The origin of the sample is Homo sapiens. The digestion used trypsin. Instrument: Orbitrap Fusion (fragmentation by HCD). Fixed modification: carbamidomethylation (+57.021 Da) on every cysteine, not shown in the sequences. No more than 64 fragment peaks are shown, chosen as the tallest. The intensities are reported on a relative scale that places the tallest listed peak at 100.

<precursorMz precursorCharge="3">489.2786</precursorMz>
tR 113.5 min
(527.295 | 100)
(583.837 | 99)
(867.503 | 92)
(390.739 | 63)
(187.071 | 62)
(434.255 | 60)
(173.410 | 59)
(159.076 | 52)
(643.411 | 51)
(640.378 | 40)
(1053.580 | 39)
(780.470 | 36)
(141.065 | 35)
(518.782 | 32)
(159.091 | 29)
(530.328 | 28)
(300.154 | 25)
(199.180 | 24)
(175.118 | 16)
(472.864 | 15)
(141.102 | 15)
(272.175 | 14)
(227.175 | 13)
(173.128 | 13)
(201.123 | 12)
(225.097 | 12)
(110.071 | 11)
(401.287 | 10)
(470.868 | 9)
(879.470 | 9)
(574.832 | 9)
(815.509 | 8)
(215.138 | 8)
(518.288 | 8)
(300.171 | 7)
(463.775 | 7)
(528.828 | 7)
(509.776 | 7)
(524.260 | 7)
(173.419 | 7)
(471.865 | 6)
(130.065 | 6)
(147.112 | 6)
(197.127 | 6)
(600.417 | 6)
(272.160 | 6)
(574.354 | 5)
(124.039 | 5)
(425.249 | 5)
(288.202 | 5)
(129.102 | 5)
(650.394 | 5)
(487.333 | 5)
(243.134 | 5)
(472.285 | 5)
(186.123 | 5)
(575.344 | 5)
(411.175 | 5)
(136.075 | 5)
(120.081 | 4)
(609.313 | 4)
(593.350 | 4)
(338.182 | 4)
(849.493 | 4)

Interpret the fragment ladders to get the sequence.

Converting the precursor at m/z 489.2786 (3+) to neutral mass gives 1464.814 Da.

y ions read from the C-terminal end; the starting point is water plus a proton (19.018):
y1 175.118: +156.100 = R
y2 288.202: +113.084 = L/I
y3 401.287: +113.085 = L/I
y4 530.328: +129.041 = E
y5 643.411: +113.083 = L/I
y6 780.470: +137.059 = H
y7 867.503: +87.033 = S
y8 1053.580: +186.077 = W
From: last y ion; to: whole peptide (MH+); difference: 412.24 = a gap, not read here

For the b series, read from the N-terminus and start from a proton (1.007):
b? 187.071: +186.064 = maybe W, or A + D, or E + G; order not shown
b? 300.154: +113.083 = L/I

Given the precursor mass, the b ion at 300.154 and the y ion at 1053.580 break bonds that are 113.09 apart: L/I

Putting the steps together: [186.064 Da]LLWSHLELLR. This is not a full sequence. L = Leu or Ile.

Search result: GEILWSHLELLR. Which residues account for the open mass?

GE weighs 186.064, for the gap of 186.064.
The peptide's calculated mass is 1464.809 Da.

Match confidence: secure
Annotated peaks: 110.071 immonium H | 159.076 a2 | 159.091 immonium W | 175.118 y1 | 187.071 b2 | 199.180 int IL-CO | 215.138 int EI-CO | 225.097 int SH | 227.175 int IL | 243.134 int EI | 272.160 a3 | 272.175 int LW-CO | 288.202 y2 | 300.154 b3 | 300.171 int LW | 338.182 int SHL | 390.739 y6++ | 401.287 y3 | 411.175 int WSH | 425.249 y7-H2O++ | 434.255 y7++ | 518.288 y8-H2O++ | 518.782 y8-NH3++ | 524.260 b9-H2O++ | 527.295 y8++ | 530.328 y4 | 574.832 y9-H2O++ | 583.837 y9++ | 640.378 y10++ | 643.411 y5 | 780.470 y6 | 849.493 y7-H2O | 867.503 y7 | 1053.580 y8